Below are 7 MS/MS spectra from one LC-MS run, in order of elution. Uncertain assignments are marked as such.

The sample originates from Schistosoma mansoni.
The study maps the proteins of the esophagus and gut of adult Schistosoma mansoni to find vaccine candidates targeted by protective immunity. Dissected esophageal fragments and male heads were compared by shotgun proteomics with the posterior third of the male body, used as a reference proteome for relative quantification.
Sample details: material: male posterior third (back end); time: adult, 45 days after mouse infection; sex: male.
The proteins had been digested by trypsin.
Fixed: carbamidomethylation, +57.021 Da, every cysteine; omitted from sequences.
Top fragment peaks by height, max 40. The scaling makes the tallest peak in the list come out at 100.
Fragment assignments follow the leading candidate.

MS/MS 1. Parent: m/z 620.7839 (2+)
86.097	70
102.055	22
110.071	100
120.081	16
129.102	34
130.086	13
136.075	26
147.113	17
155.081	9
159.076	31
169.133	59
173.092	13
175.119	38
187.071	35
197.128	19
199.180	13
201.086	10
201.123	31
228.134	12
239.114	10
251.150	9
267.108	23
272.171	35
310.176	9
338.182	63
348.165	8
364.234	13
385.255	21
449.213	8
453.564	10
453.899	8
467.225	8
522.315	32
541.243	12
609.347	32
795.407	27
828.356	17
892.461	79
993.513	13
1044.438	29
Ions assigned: 175.119 [y1], 338.182 [y2], 828.356 [y8], 1044.438 [y10], 197.128 [b2], 169.133 [a2], 102.055 [immonium E], 120.081 [immonium F], 136.075 [immonium Y]
Suggested sequence: PVSEGGGGFDYR
Chance of being right: 0.65
Other candidates: n/a

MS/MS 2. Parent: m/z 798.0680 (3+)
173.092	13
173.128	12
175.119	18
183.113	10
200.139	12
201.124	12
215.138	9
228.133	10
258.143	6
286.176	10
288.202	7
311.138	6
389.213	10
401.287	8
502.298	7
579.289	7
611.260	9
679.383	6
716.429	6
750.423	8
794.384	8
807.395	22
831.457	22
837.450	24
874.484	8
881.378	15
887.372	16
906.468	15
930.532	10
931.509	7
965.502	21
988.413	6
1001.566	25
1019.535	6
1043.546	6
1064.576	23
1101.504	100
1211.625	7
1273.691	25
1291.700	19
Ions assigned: 881.378 [y8], 201.124 [b2], 258.143 [y2-H2O], 183.113 [b2-H2O], 173.128 [a2]
Suggested sequence: SLIDTKPNVLSENVSSSTENEK via the M+1 peak
Chance of being right: 0.55
Other candidates: n/a

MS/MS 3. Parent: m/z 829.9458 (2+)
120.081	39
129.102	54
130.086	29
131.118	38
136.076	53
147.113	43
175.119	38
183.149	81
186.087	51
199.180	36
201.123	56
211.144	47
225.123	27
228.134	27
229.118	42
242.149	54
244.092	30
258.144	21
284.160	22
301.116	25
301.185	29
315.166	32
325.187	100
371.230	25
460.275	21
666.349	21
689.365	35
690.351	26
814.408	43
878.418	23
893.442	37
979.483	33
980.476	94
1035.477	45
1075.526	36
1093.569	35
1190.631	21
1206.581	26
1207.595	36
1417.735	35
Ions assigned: 147.113 [y1], 893.442 [y8], 980.476 [y9], 1093.569 [y10], 1207.595 [y11], 1417.735 [y13], 242.149 [b2], 129.102 [y1-H2O], 130.086 [y1-NH3], 371.230 [y3-NH3], 1075.526 [y10-H2O], 225.123 [b2-NH3], 258.144 [ISG internal], 315.166 [NIS internal], 325.187 [PLN internal], 120.081 [immonium F]
Suggested sequence: IQPLNISGFN[+0.9840]ADQLK
Chance of being right: 0.55
Other candidates: IQPLNISGFNADQ[+0.9840]LK (0.25)
Localization is not certain.

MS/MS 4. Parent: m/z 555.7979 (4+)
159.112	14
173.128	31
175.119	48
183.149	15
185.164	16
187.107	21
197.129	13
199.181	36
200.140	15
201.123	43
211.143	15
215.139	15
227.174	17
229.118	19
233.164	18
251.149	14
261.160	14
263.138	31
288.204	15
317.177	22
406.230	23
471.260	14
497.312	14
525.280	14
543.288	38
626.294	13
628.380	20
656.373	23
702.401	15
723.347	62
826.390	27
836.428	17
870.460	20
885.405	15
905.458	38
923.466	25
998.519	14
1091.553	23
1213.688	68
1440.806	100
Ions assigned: 406.230 [y4], 543.288 [y5], 656.373 [y6], 870.460 [y8], 998.519 [y9], 471.260 [b4], 723.347 [b6], 836.428 [b7], 923.466 [b8], 525.280 [y5-H2O], 905.458 [b8-H2O], 1091.553 [b10-H2O], 626.294 [PIYHD internal]
Suggested sequence: PPIYHDLSVSLQDVLHGTTK
Chance of being right: 0.90
Other candidates: n/a
Formula: C100H158N26O31
Theoretical neutral mass: 2219.1586 Da
Error: +1.7 ppm
Bonds covered: 9 of 19
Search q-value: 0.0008
Order not shown by the fragments: P1-Y4, H5-D6, V9-L11, D13-V14, G17-K20

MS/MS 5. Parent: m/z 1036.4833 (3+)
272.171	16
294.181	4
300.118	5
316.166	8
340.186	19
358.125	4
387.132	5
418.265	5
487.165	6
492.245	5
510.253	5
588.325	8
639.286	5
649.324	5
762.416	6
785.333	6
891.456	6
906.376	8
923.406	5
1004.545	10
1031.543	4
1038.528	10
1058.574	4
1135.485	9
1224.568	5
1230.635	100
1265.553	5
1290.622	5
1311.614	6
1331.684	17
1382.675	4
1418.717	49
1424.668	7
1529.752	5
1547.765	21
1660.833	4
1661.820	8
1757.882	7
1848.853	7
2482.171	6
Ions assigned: 588.325 [y4], 1058.574 [y8], 1848.853 [y15], 316.166 [b3-H2O]
Suggested sequence: VSFLDIM[+15.9949]EGNHGESNCDKEN[+0.9840]LINIWR
Chance of being right: 0.30
Other candidates: VSFLDIM[+15.9949]EGNHGESNCDKENLINIWR via the M+1 peak (0.20)
Either deamidation, or the instrument picked a heavier isotope.

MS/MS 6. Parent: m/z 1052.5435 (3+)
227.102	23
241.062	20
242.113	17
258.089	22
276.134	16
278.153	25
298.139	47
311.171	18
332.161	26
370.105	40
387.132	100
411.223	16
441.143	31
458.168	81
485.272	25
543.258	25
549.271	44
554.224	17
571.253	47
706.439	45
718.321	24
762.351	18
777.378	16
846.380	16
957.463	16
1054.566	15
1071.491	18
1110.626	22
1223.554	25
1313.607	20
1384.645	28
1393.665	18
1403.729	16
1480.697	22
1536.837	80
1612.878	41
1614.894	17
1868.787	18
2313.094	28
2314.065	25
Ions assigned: 777.378 [y13 2+], 311.171 [b3-H2O]
Suggested sequence: LQSLVDKSKNILM[+15.9949]NHDPYSPPEDVELR via the M+2 peak
Chance of being right: 0.30
Other candidates: n/a

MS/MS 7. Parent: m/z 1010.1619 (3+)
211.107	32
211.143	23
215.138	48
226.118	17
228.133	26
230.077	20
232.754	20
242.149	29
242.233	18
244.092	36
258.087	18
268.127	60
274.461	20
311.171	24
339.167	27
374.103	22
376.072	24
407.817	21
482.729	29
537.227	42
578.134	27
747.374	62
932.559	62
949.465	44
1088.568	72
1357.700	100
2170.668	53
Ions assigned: 747.374 [y7], 1088.568 [y10], 1357.700 [y13], 211.107 [b2], 268.127 [b3], 339.167 [b4], 537.227 [b6-H2O], 311.171 [a4], 228.133 [LN internal], 230.077 [ND internal]
Suggested sequence: IN[-17.0265]GASEESLIFLNDANPTALLDASANTQR
Chance of being right: 0.30
Other candidates: n/a